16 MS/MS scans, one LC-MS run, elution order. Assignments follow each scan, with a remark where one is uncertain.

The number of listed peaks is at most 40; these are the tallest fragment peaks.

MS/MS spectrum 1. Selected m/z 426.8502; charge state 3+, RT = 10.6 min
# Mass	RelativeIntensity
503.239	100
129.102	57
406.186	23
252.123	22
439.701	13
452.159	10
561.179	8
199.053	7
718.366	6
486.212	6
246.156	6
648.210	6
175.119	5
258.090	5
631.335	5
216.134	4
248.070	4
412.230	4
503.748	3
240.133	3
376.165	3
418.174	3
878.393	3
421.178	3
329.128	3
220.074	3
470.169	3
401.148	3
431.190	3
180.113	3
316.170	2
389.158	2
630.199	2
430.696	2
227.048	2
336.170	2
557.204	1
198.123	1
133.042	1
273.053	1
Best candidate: C[+39.9949]EKC[+57.0215]SKPC[+57.0215]AR, 0.75 / none of these, 0.25
Peak identities: immonium C(cam) at 133.042, y1 at 175.119, SK-18 internal at 198.123, SK internal at 216.134, C[+57.0215]S-28 internal at 220.074, y2 at 246.156, C[+57.0215]S internal at 248.070, y4^2+ at 252.123, PC[+57.0215] internal at 258.090, b2 at 273.053, y5^2+ at 316.170, PC[+57.0215]A internal at 329.128, y8^3+ at 336.170, KC[+57.0215]S internal at 376.165, y3-17 at 389.158, b3 at 401.148, y3 at 406.186, EKC[+57.0215] internal at 418.174, p-17^3+ at 421.178, y7-18^2+ at 430.696, y7-17^2+ at 431.190, y7^2+ at 439.701, y4-17 at 486.212, y4 at 503.239, y8^2+ at 503.748, b4 at 561.179, b5-18 at 630.199, y5 at 631.335, b5 at 648.210, y6 at 718.366, y7 at 878.393

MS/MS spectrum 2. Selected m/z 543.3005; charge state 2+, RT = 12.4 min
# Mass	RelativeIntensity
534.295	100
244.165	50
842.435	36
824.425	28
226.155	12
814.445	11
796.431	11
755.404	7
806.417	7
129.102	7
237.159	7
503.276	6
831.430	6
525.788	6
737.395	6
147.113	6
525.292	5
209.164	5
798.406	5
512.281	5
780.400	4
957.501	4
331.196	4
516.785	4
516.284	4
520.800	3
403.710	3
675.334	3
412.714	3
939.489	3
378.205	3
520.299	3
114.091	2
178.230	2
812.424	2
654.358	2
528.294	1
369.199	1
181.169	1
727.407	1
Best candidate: [+42.0106]-VLRENTSPK, 0.80 / none of these, 0.20
Peak identities: a1 at 114.091, y1-18 at 129.102, y1 at 147.113, y2-18 at 226.155, b2-18 at 237.159, y2 at 244.165, y3 at 331.196, b6-18^2+ at 369.199, b6^2+ at 378.205, b7-18^2+ at 412.714, p-18^2+ at 534.295, b5 at 654.358, y6 at 675.334, a6 at 727.407, b6-18 at 737.395, b6 at 755.404, a7 at 814.445, b7-18 at 824.425, y7 at 831.430, b7 at 842.435, b8 at 939.489

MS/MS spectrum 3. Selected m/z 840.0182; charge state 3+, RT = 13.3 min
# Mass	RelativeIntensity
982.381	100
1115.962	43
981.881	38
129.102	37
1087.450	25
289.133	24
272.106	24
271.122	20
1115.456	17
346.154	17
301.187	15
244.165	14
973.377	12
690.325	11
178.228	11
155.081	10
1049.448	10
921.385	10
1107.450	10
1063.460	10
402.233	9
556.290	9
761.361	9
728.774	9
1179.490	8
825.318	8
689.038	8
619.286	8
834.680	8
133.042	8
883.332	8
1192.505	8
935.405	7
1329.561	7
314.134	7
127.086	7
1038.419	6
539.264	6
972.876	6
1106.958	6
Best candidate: C[+57.0215]KGPLPTDC[+57.0215]C[+57.0215]HE[+14.0157]QC[+57.0215]AAGC[+57.0215]TGPK, 0.90
Modifications: carbamidomethylation on C1, carbamidomethylation on C9, carbamidomethylation on C10, methylation on E12, carbamidomethylation on C14 and carbamidomethylation on C18 | Precursor error: +0.0 ppm | Protein: Receptor tyrosine-protein kinase erbB-2 (ERBB2, P04626)
Peak identities: GP-28 internal at 127.086, y1-18 at 129.102, a1 at 133.042, GP internal at 155.081, y2 at 244.165, b2-18 at 271.122, b2-17 at 272.106, b2 at 289.133, y3 at 301.187, PTD internal at 314.134, b3 at 346.154, y4 at 402.233, b5-17 at 539.264, b5 at 556.290, y6 at 619.286, y7 at 690.325, y8 at 761.361, y14^2+ at 825.318, y9 at 921.385, y17-18^2+ at 972.876, y17-17^2+ at 973.377, y17^2+ at 981.881, y18^2+ at 1038.419, y10 at 1049.448, y20-17^2+ at 1106.958, y20-17^2+ 13C at 1107.450, y20^2+ at 1115.456, y20^2+ 13C at 1115.962, y11 at 1192.505, y12 at 1329.561

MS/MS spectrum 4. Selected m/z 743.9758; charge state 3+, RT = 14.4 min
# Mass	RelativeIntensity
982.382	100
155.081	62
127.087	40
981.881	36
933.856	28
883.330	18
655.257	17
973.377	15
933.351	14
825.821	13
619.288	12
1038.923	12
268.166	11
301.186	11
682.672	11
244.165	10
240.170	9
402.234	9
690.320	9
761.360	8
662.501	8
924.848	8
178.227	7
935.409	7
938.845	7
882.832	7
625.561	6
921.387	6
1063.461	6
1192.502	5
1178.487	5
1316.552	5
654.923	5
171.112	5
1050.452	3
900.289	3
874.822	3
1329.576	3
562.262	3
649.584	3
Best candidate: GPLPTDC[+57.0215]C[+57.0215]HE[+14.0157]QC[+57.0215]AAGC[+57.0215]TGPK, 0.65 / none of these, 0.35
Peak identities: a2 at 127.087, b2 at 155.081, a3 at 240.170, y2 at 244.165, b3 at 268.166, y3 at 301.186, y4 at 402.234, y5 at 562.262, y6 at 619.288, y17^3+ at 654.923, y7 at 690.320, y8 at 761.360, b15-18^2+ at 825.821, y15^2+ at 882.832, b8-18 at 883.330, y9 at 921.387, y16-17^2+ at 924.848, y16^2+ at 933.351, y16^2+ 13C at 933.856, y17-17^2+ at 973.377, y17^2+ at 981.881, y11 at 1192.502, y12 at 1329.576

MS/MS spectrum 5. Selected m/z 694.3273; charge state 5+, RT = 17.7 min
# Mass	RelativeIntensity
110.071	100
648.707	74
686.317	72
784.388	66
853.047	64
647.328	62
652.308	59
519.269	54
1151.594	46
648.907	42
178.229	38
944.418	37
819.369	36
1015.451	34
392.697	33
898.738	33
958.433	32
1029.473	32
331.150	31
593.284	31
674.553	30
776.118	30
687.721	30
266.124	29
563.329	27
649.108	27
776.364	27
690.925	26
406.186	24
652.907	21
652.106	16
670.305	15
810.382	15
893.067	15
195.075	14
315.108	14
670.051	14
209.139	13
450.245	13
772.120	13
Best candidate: NPHQALLHTANRPE[+14.0157]DEC[+57.0215]VGEGLAC[+57.0215]HQLC[+57.0215]AR, 0.15 / NPHQALLHTANRPEDE[+14.0157]C[+57.0215]VGEGLAC[+57.0215]HQLC[+57.0215]AR, 0.15 / none of these, 0.70
Peak identities, assuming the first: immonium H at 110.071, b2-17 at 195.075, HQ internal at 266.124, b3-18 at 331.150, y6^2+ at 392.697, y3 at 406.186, HQAL internal at 450.245, y4 at 519.269, y10^2+ at 593.284, y5 at 647.328, y28^5+ at 652.106, y28^5+ 13C at 652.308, y12^2+ at 686.317, p-17^5+ at 690.925, y6 at 784.388, y21^3+ at 819.369, y22^3+ at 853.047, y23^3+ at 898.738, y7 at 944.418, y8 at 1015.451

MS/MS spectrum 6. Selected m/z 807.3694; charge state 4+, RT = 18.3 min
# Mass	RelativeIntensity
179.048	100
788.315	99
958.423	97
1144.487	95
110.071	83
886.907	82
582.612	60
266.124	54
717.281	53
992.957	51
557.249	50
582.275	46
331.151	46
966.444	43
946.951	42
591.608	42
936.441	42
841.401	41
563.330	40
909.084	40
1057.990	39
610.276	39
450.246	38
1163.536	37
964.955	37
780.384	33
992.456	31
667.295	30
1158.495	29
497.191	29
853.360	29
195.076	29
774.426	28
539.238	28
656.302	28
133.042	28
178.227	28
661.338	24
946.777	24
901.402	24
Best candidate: NPHQALLHTANRPEDEC[+57.0215]VGEGLAC[+57.0215]HQLC[+57.0215], 0.90
Modifications: carbamidomethylation on C17, carbamidomethylation on C24 and carbamidomethylation on C28 | Precursor error: -0.5 ppm | Protein: Receptor tyrosine-protein kinase erbB-2 (ERBB2, P04626)
Peak identities: immonium H at 110.071, immonium C(cam) at 133.042, y1 at 179.048, b2-17 at 195.076, HQ internal at 266.124, b3-18 at 331.151, HQAL internal at 450.246, AC[+57.0215]HQ internal at 497.191, y4-18 at 539.238, y4 at 557.249, b6 at 661.338, y5 at 717.281, b7 at 774.426, y6 at 788.315, y7 at 901.402, y8 at 958.423, b17^2+ at 992.456, b17^2+ 13C at 992.957, y10 at 1144.487, y20^2+ at 1158.495, b21^2+ at 1163.536

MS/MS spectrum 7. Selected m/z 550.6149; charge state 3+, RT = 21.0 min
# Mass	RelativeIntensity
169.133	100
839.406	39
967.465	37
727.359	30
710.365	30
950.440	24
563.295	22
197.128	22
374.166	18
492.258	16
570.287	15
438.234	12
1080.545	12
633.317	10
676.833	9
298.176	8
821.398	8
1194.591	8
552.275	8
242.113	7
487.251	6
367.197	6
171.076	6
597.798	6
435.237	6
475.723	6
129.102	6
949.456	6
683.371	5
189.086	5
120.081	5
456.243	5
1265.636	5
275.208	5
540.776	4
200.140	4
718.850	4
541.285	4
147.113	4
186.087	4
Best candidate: [+26.0157]-AVTSANIQEFAGC[+57.0215]KK, 0.85 / none of these, 0.15
Modifications: an acetaldehyde adduct on the N-terminus and carbamidomethylation on C13 | Precursor error: -0.9 ppm | Protein: Receptor tyrosine-protein kinase erbB-2 (ERBB2, P04626)
Peak identities: immonium F at 120.081, y1-18 at 129.102, y1 at 147.113, a2 at 169.133, TS-18 internal at 171.076, AN internal at 186.087, TS internal at 189.086, b2 at 197.128, y2 at 275.208, b3 at 298.176, b4-18 at 367.197, TSAN internal at 374.166, y3 at 435.237, b5-18 at 438.234, b5 at 456.243, y8-17^2+ at 475.723, y4 at 492.258, y9^2+ at 540.776, b6-18 at 552.275, y5 at 563.295, b6 at 570.287, y10^2+ at 597.798, y11^2+ at 633.317, y12^2+ at 676.833, b7 at 683.371, y6 at 710.365, y13-17^2+ at 718.850, y13^2+ at 727.359, y7-18 at 821.398, y7 at 839.406, y8-18 at 949.456, y8-17 at 950.440, y8 at 967.465, y9 at 1080.545, y10 at 1194.591, y11 at 1265.636

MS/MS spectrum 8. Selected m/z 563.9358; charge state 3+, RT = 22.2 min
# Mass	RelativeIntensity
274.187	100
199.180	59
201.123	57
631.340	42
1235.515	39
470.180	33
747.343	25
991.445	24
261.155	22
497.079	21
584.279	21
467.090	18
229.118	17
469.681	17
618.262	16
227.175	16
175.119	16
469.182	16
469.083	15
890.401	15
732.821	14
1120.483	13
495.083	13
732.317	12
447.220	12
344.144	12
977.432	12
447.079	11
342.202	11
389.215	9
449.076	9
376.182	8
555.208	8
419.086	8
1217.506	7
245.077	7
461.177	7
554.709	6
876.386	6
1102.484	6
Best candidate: LLDIDETE[+14.0157]YHADGGK, 0.55 / LLDIDE[+14.0157]TEYHADGGK, 0.35
Protein: Receptor tyrosine-protein kinase erbB-2 (ERBB2, P04626)
Peak identities, assuming the first: a2 at 199.180, b2 at 227.175, y3 at 261.155, b3 at 342.202, DID internal at 344.144, y4 at 376.182, y5 at 447.220, y6 at 584.279, y11^2+ at 618.262, y13^2+ at 732.317, y13^2+ 13C at 732.821, y7 at 747.343, y8 at 890.401, y9 at 991.445, y10-18 at 1102.484, y10 at 1120.483, y11-18 at 1217.506, y11 at 1235.515

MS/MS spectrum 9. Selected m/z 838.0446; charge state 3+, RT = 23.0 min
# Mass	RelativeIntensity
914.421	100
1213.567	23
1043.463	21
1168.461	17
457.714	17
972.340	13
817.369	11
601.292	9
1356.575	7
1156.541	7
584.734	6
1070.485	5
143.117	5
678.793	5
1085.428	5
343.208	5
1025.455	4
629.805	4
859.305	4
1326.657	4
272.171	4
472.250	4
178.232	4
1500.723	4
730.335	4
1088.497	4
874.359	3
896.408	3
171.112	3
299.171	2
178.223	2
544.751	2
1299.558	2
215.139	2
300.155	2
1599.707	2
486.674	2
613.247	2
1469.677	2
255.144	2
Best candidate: SSSTRS[+79.9663]GGGDLTLGLEPSEEEAPR, 0.25 / SS[+79.9663]STRSGGGDLTLGLEPSEEEAPR, 0.25 / SSS[+79.9663]TRSGGGDLTLGLEPSEEEAPR, 0.25 / SSST[+79.9663]RSGGGDLTLGLEPSEEEAPR, 0.10
Protein: Receptor tyrosine-protein kinase erbB-2 (ERBB2, P04626)
Peak identities, assuming the first: LG-28 internal at 143.117, LG internal at 171.112, LT internal at 215.139, y2-17 at 255.144, y2 at 272.171, GLE internal at 300.155, y3 at 343.208, y8^2+ at 457.714, y4 at 472.250, b10^2+ at 486.674, b12-98^2+ at 544.751, b12-18^2+ at 584.734, y5 at 601.292, b14-98^2+ at 629.805, b14^2+ at 678.793, y6 at 730.335, y7 at 817.369, b10-98 at 874.359, y8-18 at 896.408, y8 at 914.421, b10 at 972.340, y9-18 at 1025.455, y9 at 1043.463, b11 at 1085.428, b12-98 at 1088.497, y10 at 1156.541, b12-18 at 1168.461, y11 at 1213.567, b13 at 1299.558, y12 at 1326.657, b14 at 1356.575, b15 at 1469.677, b16-98 at 1500.723

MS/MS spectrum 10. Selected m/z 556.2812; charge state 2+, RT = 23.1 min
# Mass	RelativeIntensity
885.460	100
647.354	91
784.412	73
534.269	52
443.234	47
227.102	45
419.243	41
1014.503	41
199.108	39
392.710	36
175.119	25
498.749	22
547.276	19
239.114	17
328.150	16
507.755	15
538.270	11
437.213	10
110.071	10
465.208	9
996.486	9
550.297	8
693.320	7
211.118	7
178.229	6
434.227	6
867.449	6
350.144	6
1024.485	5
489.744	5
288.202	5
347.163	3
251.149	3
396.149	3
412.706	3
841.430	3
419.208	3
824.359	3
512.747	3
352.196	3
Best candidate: PETHLDMLR, 0.99
Modifications: none | Precursor error: -1.2 ppm | Protein: Receptor tyrosine-protein kinase erbB-2 (ERBB2, P04626)
Peak identities: immonium H at 110.071, y1 at 175.119, a2 at 199.108, TH-28 internal at 211.118, b2 at 227.102, TH internal at 239.114, HL internal at 251.149, y2 at 288.202, b3 at 328.150, b6^2+ at 347.163, THL internal at 352.196, y6^2+ at 392.710, y3 at 419.243, y7-18^2+ at 434.227, a4 at 437.213, y7^2+ at 443.234, b4 at 465.208, y8-18^2+ at 498.749, y8^2+ at 507.755, y4 at 534.269, p-18^2+ at 547.276, y5 at 647.354, b6 at 693.320, y6 at 784.412, b7 at 824.359, y7-18 at 867.449, y7 at 885.460, y8-18 at 996.486, y8 at 1014.503

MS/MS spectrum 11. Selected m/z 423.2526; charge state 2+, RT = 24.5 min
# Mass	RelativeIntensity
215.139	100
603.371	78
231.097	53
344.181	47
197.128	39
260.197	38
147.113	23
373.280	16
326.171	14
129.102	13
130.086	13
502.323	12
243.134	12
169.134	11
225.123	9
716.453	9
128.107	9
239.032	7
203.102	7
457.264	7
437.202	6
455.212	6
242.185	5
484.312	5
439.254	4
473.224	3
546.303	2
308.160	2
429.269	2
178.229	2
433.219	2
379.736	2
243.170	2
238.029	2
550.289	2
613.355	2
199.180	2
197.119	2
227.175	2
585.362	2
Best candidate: [+42.0106]-SLTEILK, 0.90
Modifications: acetylation on the N-terminus | Precursor error: +0.1 ppm
Peak identities: y1-18 at 129.102, y1-17 at 130.086, y1 at 147.113, IL-28 internal at 199.180, TE-28 internal at 203.102, a2 at 215.139, b2-18 at 225.123, IL internal at 227.175, TE internal at 231.097, y2-18 at 242.185, b2 at 243.134, y2-17 at 243.170, y2 at 260.197, b3-18 at 326.171, b3 at 344.181, y3 at 373.280, b4-18 at 455.212, LTEI internal at 457.264, b4 at 473.224, y4-18 at 484.312, y4 at 502.323, y5-18 at 585.362, y5 at 603.371, y6 at 716.453

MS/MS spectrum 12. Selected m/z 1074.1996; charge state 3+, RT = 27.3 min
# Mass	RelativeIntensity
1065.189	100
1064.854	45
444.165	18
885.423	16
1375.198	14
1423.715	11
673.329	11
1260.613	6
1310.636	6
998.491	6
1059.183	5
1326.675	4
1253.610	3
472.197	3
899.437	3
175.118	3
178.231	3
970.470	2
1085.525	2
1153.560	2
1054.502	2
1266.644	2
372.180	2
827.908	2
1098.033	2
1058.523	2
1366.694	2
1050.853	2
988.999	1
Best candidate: M[+15.9949]ARD[-18.0106]PQRFVVIQNEDLGPASPLDSTFYR, 0.40 / none of these, 0.60
Peak identities: y1 at 175.118, b4 at 472.197, y5 at 673.329, b15^2+ at 899.437, y8 at 998.491, y9 at 1085.525, y11 at 1253.610, y12 at 1310.636, y23^2+ at 1326.675, y24-17^2+ at 1366.694, y24^2+ at 1375.198, y13 at 1423.715

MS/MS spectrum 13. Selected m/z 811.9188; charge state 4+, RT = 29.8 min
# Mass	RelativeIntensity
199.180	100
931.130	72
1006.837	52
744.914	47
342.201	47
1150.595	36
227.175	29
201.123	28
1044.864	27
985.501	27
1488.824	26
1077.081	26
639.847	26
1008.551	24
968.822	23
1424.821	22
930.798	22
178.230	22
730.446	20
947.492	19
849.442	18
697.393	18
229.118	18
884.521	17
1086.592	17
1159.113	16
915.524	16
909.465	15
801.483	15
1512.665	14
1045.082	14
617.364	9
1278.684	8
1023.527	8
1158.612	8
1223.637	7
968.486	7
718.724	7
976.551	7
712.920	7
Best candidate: LLDIDETEYHADGGKVPIKW[+31.9898]MALESILR, 0.50 / LLDIDETEYHADGGKVPIKWM[+31.9898]ALESILR, 0.40
Protein: Receptor tyrosine-protein kinase erbB-2 (ERBB2, P04626)
Peak identities, assuming the first: a2 at 199.180, SI internal at 201.123, b2 at 227.175, LD internal at 229.118, b3 at 342.201, y5 at 617.364, y10^2+ at 639.847, y6 at 730.446, y12^2+ at 744.914, y7 at 801.483, y22^3+ at 849.442, y16^2+ at 915.524, y24^3+ at 930.798, y24^3+ 13C at 931.130, y25^3+ at 968.486, y25^3+ 13C at 968.822, y26^3+ at 1006.837, y18^2+ at 1008.551, y19^2+ at 1077.081, y9 at 1150.595, y20^2+ at 1158.612, y20^2+ 13C at 1159.113, y10 at 1278.684, y12 at 1488.824

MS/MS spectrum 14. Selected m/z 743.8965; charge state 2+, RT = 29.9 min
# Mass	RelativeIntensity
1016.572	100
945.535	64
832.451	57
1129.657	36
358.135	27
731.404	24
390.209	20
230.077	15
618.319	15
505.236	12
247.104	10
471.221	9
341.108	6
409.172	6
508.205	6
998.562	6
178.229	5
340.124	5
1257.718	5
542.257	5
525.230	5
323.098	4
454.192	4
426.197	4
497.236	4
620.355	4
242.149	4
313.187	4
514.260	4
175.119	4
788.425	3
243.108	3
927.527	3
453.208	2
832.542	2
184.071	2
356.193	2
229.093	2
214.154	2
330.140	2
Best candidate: NN[+0.9840]QLALTLIDTNR, 0.80 / N[+0.9840]NQLALTLIDTNR, 0.15
Protein: Receptor tyrosine-protein kinase erbB-2 (ERBB2, P04626)
Peak identities, assuming the first: y1 at 175.119, QL-28 internal at 214.154, b2 at 230.077, QL internal at 242.149, QLA internal at 313.187, a3 at 330.140, b3-18 at 340.124, b3-17 at 341.108, b3 at 358.135, y3 at 390.209, b4-18 at 453.208, b4-17 at 454.192, b4 at 471.221, y4 at 505.236, a5 at 514.260, b5-17 at 525.230, b5 at 542.257, y5 at 618.319, y11-18^2+ at 620.355, y6 at 731.404, y7 at 832.451, y8-18 at 927.527, y8 at 945.535, y9-18 at 998.562, y9 at 1016.572, y10 at 1129.657, y11 at 1257.718

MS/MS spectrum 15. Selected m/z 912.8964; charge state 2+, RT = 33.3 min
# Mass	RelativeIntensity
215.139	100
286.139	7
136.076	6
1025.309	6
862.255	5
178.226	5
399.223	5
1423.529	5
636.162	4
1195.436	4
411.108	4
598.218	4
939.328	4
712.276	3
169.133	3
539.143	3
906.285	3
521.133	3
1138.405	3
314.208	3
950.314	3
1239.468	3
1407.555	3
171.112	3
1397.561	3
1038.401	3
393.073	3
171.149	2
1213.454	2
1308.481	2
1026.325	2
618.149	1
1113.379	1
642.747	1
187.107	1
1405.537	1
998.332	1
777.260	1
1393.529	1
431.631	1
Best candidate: GTPTAENPEYLGLDVPV plus an iron(III) ion in place of three protons (+52.911 Da), site not determined, 0.40 / none of these, 0.60
Peak identities: immonium Y at 136.076, LG internal at 171.112, y2 at 215.139, GLD internal at 286.139, y3 at 314.208, LGLD internal at 399.223, b9 at 950.314, b10 at 1113.379, y12 at 1397.561

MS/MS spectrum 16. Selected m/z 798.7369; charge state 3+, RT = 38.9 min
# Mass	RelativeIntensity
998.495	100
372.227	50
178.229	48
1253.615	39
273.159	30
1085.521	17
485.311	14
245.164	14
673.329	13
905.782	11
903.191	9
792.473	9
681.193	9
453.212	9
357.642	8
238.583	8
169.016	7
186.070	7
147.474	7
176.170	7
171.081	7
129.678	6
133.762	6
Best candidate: [+26.0157]-FVVIQNEDLGPASPLDSTFYR, 0.40 / none of these, 0.60
Peak identities: a2 at 245.164, b2 at 273.159, b3 at 372.227, b4 at 485.311, y5 at 673.329, y8 at 998.495, y9 at 1085.521, y11 at 1253.615

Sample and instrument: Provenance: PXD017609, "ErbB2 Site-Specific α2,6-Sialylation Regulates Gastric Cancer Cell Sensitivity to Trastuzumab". The sample derives from Homo sapiens. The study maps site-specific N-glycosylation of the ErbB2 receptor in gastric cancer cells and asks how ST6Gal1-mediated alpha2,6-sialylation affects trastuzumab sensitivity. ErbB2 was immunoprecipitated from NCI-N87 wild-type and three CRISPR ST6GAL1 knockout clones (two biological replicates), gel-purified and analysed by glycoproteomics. The sample: material: ErbB2 immunoprecipitate, gel band. The digest was prepared with trypsin. Spectra were recorded on Orbitrap Fusion using HCD fragmentation.